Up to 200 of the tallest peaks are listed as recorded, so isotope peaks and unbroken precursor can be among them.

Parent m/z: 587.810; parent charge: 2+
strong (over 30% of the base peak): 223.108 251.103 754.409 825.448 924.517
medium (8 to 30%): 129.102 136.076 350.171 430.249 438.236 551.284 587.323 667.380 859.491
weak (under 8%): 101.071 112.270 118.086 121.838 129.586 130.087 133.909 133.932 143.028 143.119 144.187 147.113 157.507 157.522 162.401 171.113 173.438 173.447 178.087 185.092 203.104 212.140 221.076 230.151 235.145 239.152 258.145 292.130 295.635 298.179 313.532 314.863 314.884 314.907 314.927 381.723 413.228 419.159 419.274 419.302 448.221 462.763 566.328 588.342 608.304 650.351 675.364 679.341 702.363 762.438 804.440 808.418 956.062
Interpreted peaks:
147.113 y1
438.236 y3
566.328 y4
667.380 y5
754.409 y6
825.448 y7
413.228 y7 2+
924.517 y8
462.763 y8 2+
251.103 b2
350.171 b3
129.102 y1-H2O
130.087 y1-NH3
258.145 y2-NH3
650.351 y5-NH3
808.418 y7-NH3
223.108 a2
143.119 VA-CO internal
171.113 VA internal
212.140 TK-H2O internal
230.151 TK internal
292.130 YQ internal
101.071 imm Q
136.076 imm Y
Best match: SYVASTKYQK (99%)
Modified residues: none | Monoisotopic mass: 1173.6030 Da | Matched intensity: 71% | Bonds covered: 7 of 9 | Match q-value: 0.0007

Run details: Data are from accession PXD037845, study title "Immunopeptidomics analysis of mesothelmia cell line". The sample was taken from Homo sapiens. Take into account that no protease digestion was applied to these peptides. Source instrument: Orbitrap Fusion.